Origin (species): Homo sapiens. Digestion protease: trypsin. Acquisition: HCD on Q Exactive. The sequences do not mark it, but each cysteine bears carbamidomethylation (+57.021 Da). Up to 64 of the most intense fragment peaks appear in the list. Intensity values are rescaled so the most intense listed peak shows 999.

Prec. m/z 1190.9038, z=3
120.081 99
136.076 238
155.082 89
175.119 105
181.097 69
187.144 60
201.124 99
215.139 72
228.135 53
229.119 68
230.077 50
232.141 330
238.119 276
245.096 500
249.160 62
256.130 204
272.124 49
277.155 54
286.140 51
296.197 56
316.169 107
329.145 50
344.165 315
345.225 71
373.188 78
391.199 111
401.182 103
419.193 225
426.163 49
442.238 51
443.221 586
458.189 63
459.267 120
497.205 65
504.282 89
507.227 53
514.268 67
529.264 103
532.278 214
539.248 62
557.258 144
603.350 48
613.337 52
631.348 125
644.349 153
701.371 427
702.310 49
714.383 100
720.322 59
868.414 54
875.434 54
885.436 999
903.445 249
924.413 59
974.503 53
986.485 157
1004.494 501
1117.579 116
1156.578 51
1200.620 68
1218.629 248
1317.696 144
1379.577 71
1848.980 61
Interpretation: DLGDGVYGFEYYPM[+15.9949]VPGTYIVTITW[+15.9949]GGQNIGR
Confidence: 85%
Next best: none found
Modified residues: oxidation on M14 and oxidation on W25 | Molecular formula: C164H236N38O50S | Error: +2.3 ppm | Explained intensity: 70% | Bond coverage: 19 of 31 | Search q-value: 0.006 | Organism: Homo sapiens | Observed mass: 3569.690 Da | Order not shown by the fragments: D1-L2, D4-G5, G8-F9, E10-Y12, P13-V15, P16-I20, G27-Q28
Peak labels:
120.081 99 imm(F)
136.076 238 imm(Y)
155.082 89 int(PG)
175.119 105 y1
181.097 69 unassigned
187.144 60 int(TI-CO)
201.124 99 a2
215.139 72 int(TI)
228.135 53 int(NI)
229.119 68 b2
230.077 50 int(GDG)
232.141 330 y2
238.119 276 int(PGT-H2O)
245.096 500 int(PM[+15.9949])
249.160 62 int(YI-CO)
256.130 204 int(PGT)
272.124 49 int(DGV)
277.155 54 int(YI)
286.140 51 b3
296.197 56 unassigned
316.169 107 unassigned
329.145 50 int(GDGV)
344.165 315 int(PM[+15.9949]V)
345.225 71 y3
373.188 78 unassigned
391.199 111 unassigned
401.182 103 unassigned
419.193 225 int(PGTY)
426.163 49 unassigned
442.238 51 y4-NH3
443.221 586 unassigned
458.189 63 b5
459.267 120 y4
497.205 65 int(YGFE)
504.282 89 unassigned
507.227 53 int(YPM[+15.9949]V)
514.268 67 unassigned
529.264 103 a6
532.278 214 int(PGTYI)
539.248 62 b6-H2O
557.258 144 b6
603.350 48 unassigned
613.337 52 unassigned
631.348 125 int(PGTYIV)
644.349 153 y6
701.371 427 y7
702.310 49 b7-H2O
714.383 100 unassigned
720.322 59 b7
868.414 54 unassigned
875.434 54 unassigned
885.436 999 unassigned
903.445 249 y8
924.413 59 b9
974.503 53 unassigned
986.485 157 y9-H2O
1004.494 501 y9
1117.579 116 y10
1156.578 51 unassigned
1200.620 68 y11-H2O
1218.629 248 y11
1317.696 144 y12
1379.577 71 b12
1848.980 61 y17